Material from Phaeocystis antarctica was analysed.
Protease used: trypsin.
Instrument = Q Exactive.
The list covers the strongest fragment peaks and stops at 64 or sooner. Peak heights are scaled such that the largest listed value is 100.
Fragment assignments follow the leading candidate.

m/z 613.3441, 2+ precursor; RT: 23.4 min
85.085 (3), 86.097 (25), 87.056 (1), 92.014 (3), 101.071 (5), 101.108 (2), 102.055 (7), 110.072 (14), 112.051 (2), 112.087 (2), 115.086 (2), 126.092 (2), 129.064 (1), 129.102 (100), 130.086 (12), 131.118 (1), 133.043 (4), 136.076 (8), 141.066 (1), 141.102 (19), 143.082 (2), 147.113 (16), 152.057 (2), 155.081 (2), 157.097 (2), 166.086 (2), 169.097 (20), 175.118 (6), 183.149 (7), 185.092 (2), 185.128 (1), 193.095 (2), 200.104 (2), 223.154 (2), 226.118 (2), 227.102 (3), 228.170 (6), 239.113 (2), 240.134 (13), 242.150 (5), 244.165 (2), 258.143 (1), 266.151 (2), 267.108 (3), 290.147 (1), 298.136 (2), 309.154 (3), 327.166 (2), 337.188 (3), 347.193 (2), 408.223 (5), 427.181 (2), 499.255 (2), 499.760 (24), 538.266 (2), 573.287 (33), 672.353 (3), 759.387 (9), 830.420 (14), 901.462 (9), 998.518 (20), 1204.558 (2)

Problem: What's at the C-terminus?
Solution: Lysine, written K.

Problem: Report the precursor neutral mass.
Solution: It comes to 1224.674 Da, via (m/z − 1.00728) × 2.

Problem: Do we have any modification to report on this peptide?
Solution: No.

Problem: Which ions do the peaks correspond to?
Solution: y_1 +K at 147.113 | y_3 +AE at 347.193 | y_5 +PE at 573.287 | y_6 +V at 672.353 | y_7 +S at 759.387 | y_8 +A at 830.420 | y_9 +A at 901.462 | y_10 +P at 998.518 | y_10^2 at 499.760 | b_2 +KV at 228.170 | y_1-H2O at 129.102 | y_1-NH3 at 130.086 | y_2-H2O at 258.143 | a_1 at 101.108 | PAA internal at 240.134 | PAAS internal at 327.166 | PEAE internal at 427.181 | immonium E at 102.055

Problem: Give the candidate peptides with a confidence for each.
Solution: KVPAASVPEAEK (prob. 99%)

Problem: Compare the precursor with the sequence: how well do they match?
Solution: Calc. m/z 613.3430, error +1.8 ppm.

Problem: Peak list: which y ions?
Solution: y1, y3, y5, y6, y7, y8, y9 and y10.

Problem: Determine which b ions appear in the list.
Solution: b2.